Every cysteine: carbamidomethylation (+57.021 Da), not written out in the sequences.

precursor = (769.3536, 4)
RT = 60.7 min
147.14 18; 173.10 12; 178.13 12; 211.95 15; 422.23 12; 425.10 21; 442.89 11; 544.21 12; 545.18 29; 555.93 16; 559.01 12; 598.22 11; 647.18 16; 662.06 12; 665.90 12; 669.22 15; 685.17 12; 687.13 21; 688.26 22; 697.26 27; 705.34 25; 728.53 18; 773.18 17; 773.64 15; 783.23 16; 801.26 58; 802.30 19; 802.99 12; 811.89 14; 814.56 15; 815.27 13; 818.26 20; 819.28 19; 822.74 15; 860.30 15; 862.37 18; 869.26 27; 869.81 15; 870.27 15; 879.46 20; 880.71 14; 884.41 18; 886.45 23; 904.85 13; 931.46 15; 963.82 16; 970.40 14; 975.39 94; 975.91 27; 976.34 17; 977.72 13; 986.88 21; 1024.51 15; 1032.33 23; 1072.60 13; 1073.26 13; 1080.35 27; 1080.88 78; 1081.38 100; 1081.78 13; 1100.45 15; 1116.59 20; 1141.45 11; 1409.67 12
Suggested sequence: HSTVFDNLPNPDDRKDYELLCGDN(-17.03)TR [70%]; else another sequence or form [30%]
Precursor neutral mass: 3073.385 Da
Ions assigned:
* 425.10 = b4
* 544.21 = a5
* 545.18 = y5
* 669.22 = b6-H2O or b12^2
* 687.13 = y6-H2O or b6
* 783.23 = b7-H2O
* 801.26 = b7
* 802.30 = b7 isotope
* 802.99 = y13-H2O^2
* 811.89 = y13^2
* 818.26 = y7
* 869.81 = y14^2
* 931.46 = y8
* 975.39 = y16^2
* 1032.33 = y17^2
* 1072.60 = b18^2
* 1081.38 = y18^2

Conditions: Protease used: trypsin. Precursor fragmentation: HCD. MS2 resolution: low (0.5 m/z tolerance).